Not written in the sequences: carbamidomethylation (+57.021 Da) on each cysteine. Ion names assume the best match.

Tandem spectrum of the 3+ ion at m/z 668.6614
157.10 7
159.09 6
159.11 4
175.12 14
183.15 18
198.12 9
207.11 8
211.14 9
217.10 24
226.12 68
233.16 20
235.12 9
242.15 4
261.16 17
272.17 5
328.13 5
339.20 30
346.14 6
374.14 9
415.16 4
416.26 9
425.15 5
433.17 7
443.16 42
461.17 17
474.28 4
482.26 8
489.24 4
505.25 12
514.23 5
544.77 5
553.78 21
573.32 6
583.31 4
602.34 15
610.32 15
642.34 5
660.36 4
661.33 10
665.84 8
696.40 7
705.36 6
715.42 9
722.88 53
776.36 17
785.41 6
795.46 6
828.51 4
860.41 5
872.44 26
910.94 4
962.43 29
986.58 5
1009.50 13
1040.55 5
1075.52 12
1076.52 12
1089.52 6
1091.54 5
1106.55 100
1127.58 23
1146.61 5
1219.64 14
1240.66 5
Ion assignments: {"y1 +R": 175.12, "y3 +WL": 474.28, "y6 +SSH": 785.41, "y7 +S": 872.44, "y8 +H": 1009.50, "y8^2+": 505.25, "y9 +P": 1106.55, "y9^2+": 553.78, "y10 +L": 1219.64, "y10^2+": 610.32, "y12^2+ +PQ": 722.88, "b3 +[Gln->pyro-Glu]-QDF": 374.14, "b4 +S": 461.17, "y9-NH3": 1089.52, "y9-H2O^2+": 544.77, "y11-NH3^2+": 665.84, "b4-H2O": 443.16, "a3": 346.14, "a4": 433.17, "internal LP-CO": 183.15, "internal PQ-CO": 198.12, "internal LP": 211.14, "internal PQ": 226.12, "internal PH": 235.12, "internal QL": 242.15, "internal PQL": 339.20, "internal PQLPH": 573.32, "imm(W)": 159.09}
Sequences that fit:
- [Gln->pyro-Glu]-QDFSVPQLPHSSSHWLR	99%
Modified residues: cyclisation to pyroglutamate on the N-terminus | Elemental formula: C91H130N26O26 | Calculated monoisotopic mass: 2002.9650 Da | Mass error: -1.3 ppm | Intensity explained: 63% | Bond coverage: 10 of 16 | Protein match: Melanocyte protein PMEL (PMEL, P40967) | Residues: 623-639 | Protein's organism: Homo sapiens | Order taken from the database: Q1-F3, P6-Q7, S12-H14, W15-L16

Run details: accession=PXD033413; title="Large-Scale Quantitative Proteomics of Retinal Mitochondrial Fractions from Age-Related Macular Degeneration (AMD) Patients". Sample origin: Homo sapiens. Experimental condition: material: retinal pigment epithelium, organelle-enriched fraction; clinical group: early AMD (Minnesota Grading System stage 2). Protease: trypsin. Recorded on Orbitrap Fusion Lumos.